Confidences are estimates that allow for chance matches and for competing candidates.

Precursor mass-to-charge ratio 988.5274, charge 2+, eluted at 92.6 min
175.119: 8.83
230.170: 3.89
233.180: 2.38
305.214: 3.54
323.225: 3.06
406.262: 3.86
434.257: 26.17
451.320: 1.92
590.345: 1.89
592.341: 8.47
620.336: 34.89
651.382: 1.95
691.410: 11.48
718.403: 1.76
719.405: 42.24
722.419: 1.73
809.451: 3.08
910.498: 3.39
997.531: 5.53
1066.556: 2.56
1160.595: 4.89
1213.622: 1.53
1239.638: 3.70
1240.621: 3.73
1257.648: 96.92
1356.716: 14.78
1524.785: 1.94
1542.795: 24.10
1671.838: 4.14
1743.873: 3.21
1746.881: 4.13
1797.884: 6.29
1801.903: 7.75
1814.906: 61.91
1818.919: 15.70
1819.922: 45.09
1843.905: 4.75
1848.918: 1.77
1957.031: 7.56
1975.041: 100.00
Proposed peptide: [+304.2071]-EWVPYSTSASLYIR
Assignment confidence: secure, 99%
Not ruled out: none found
Modifications: a TMTpro tag on the N-terminus; Elemental formula: C86[13C]7H139N19[15N]2O26; Precursor error: +1.4 ppm; Share of listed intensity explained: 52%; Bond coverage: 10 of 13; Stretches of unproven order: S10-I13
Peak labels:
y(1)	175.119
whole tag	305.214
a(1)	406.262
b(1)	434.257
a(2)	592.341
b(2)	620.336
y(5)	651.382
a(3)	691.410
b(3)	719.405
y(6)	722.419
y(7)	809.451
y(8)	910.498
y(9)	997.531
b(6)	1066.556
y(10)	1160.595
y(11)-H2O	1239.638
y(11)-NH3	1240.621
y(11)	1257.648
y(12)	1356.716
y(13)-H2O	1524.785
y(13)	1542.795

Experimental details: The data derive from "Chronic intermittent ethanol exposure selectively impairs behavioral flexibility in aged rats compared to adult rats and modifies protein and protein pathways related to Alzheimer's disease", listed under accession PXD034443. The sample was prepared from Rattus norvegicus. The sample: material: hippocampus; time: young adult (8 weeks old at start); tmt mix: ethanol gavage and water gavage rats; fraction: 8. Protein cleavage by trypsin. Note that the instrument was Q Exactive HF.